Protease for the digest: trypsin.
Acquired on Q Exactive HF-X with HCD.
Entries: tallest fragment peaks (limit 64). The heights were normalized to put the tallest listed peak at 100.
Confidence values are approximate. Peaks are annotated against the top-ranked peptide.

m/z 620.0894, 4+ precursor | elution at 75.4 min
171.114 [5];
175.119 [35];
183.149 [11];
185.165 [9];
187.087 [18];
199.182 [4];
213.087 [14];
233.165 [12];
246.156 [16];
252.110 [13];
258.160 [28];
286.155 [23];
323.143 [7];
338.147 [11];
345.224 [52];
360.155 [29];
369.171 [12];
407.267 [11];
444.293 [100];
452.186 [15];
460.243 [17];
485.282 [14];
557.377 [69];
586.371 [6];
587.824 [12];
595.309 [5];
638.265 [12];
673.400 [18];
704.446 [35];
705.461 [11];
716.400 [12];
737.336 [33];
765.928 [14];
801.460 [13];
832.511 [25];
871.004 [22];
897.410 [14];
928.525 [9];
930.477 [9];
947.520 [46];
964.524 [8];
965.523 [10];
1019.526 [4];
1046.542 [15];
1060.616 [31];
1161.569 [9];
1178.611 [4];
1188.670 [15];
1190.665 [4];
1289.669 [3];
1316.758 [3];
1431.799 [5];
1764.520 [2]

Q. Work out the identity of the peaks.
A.
| m/z | ion |
|---|---|
| 175.119 | y1 +R |
| 246.156 | y2 +A |
| 345.224 | y3 +V |
| 444.293 | y4 +V |
| 557.377 | y5 +L |
| 704.446 | y6 +F |
| 832.511 | y7 +Q |
| 1060.616 | y9 +ID |
| 1188.670 | y10 +Q |
| 1316.758 | y11 +K |
| 1431.799 | y12 +D |
| 716.400 | y12 2+ |
| 765.928 | y13 2+ +V |
| 871.004 | y15 2+ +PL |
| 286.155 | b2 +VW |
| 737.336 | b6 |
| 369.171 | b6 2+ |
| 1046.542 | b9 +PLV |
| 1161.569 | b10 +D |
| 1289.669 | b11 +K |
| 258.160 | a2 |
| 171.114 | internal VA |
| 252.110 | internal HN |
| 323.143 | internal AHN |
| 338.147 | internal EAH |
| 452.186 | internal EAHN |

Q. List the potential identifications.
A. VWEAHNPLVDKQIDQFLVVAR
Estimated confidence: near certain, 99%

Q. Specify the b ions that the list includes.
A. b2, b6, b9, b10 and b11.

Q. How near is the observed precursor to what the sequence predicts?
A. The calculated m/z equals 620.0879; accordingly, the error equals +2.3 ppm.

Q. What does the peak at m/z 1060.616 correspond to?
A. The m/z 1060.616 peak is y9, meaning the last 9 residues (IDQFLVVAR), charge 1+.